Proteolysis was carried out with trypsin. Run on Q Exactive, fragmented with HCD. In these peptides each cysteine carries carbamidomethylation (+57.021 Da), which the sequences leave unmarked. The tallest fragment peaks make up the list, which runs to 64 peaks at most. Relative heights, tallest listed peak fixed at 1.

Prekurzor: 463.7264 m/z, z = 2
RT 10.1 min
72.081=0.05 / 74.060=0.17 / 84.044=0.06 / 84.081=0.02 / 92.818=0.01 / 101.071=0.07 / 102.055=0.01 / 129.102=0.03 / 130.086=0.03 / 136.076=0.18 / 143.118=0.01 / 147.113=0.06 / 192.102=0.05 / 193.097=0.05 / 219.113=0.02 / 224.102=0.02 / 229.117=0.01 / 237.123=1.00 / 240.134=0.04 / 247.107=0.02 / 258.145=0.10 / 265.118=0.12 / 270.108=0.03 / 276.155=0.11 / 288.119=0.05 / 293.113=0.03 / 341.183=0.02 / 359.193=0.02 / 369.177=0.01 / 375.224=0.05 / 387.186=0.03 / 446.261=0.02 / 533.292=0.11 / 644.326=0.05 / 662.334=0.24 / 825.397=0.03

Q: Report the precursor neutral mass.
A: Subtract 1.00728 from the m/z and multiply the result by 2: 925.438 Da.

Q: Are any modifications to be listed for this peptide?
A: None to report.

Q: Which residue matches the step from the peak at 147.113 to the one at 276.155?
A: The difference is 129.042, which corresponds to glutamate (E), residue mass 129.043.

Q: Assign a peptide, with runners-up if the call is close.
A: TYESAVEK
Match confidence: 0.99

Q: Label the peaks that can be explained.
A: y(1) at 147.113; y(2) at 276.155; y(3) at 375.224; y(4) at 446.261; y(5) at 533.292; y(6) at 662.334; y(7) at 825.397; b(2) at 265.118; y(1)-H2O at 129.102; y(1)-NH3 at 130.086; y(2)-H2O at 258.145; y(6)-H2O at 644.326; b(2)-H2O at 247.107; a(1) at 74.060; a(2) at 237.123; internal VE at 229.117; internal ESA-H2O at 270.108; internal ESA at 288.119; internal YE at 293.113; internal ESAV at 387.186; imm(V) at 72.081; imm(E-H2O) at 84.044; imm(K-NH3) at 84.081; imm(E) at 102.055; imm(Y) at 136.076